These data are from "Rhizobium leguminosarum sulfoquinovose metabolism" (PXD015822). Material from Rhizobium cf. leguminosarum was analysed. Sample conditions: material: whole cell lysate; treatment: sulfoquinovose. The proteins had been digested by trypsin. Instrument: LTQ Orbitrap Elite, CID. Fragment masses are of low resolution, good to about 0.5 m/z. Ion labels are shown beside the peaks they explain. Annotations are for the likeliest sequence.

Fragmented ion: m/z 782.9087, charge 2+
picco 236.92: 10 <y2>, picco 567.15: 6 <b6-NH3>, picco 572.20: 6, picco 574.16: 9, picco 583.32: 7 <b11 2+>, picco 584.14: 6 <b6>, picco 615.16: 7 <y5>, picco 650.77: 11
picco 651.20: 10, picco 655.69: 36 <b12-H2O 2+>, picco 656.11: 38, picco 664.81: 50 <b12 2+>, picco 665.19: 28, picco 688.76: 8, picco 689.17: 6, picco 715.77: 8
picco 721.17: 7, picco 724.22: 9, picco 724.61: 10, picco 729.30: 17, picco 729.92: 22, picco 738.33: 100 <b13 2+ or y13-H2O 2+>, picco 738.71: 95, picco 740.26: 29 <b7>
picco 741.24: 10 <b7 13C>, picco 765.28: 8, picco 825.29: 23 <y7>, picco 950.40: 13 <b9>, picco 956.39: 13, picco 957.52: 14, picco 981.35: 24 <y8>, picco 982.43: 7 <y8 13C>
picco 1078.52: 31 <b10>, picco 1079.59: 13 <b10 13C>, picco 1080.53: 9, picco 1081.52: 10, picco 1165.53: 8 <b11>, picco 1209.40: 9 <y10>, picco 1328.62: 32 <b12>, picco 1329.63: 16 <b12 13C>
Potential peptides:
- AGNLEVRPLQSYFA - 0.99
Elemental formula: C71H109N19O21
Error: -1.1 ppm
Share of listed intensity explained: 56%
Bond coverage: 7 of 13
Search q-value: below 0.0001
Precursor neutral mass: 1563.803 Da
Order not shown by the fragments: A1-L4, E5-V6, P8-L9, F13-A14